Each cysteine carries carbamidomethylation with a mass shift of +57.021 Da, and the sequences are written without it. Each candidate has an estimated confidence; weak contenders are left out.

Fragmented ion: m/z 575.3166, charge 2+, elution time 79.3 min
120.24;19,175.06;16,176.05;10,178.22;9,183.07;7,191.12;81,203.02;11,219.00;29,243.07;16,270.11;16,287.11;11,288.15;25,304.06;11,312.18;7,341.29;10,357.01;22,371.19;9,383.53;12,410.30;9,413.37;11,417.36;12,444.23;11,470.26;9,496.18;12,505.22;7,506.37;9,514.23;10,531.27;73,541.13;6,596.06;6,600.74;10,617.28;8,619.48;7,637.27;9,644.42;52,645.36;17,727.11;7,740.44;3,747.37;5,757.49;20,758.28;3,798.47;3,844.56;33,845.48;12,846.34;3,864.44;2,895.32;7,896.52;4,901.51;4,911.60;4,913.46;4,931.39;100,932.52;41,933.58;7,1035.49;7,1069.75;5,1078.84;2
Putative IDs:
  AFSSLINLER (0.99)
Modified residues: none; Share of listed intensity explained: 67%; Taxon: Danio rerio; Residues whose order the peaks leave open: A1-F2
Ions assigned: {"imm. F": 120.24, "y1": 175.06, "a2": 191.12, "b2": 219.00, "y2-NH3": 287.11, "b3-H2O": 288.15, "y2": 304.06, "y3": 417.36, "b5": 506.37, "y4-NH3": 514.23, "y4": 531.27, "b6": 619.48, "y5": 644.42, "y5 M+1": 645.36, "y6-NH3": 740.44, "y6": 757.49, "y7": 844.56, "y7 M+1": 845.48, "y8-H2O": 913.46, "y8": 931.39, "y8 M+1": 932.52}

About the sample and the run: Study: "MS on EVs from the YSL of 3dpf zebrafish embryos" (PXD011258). The origin of the sample is Danio rerio. The sample was digested using trypsin. MS instrument: LTQ Orbitrap | fragmentation: HCD. Fragments were measured at unit resolution, so match them within 0.5 m/z.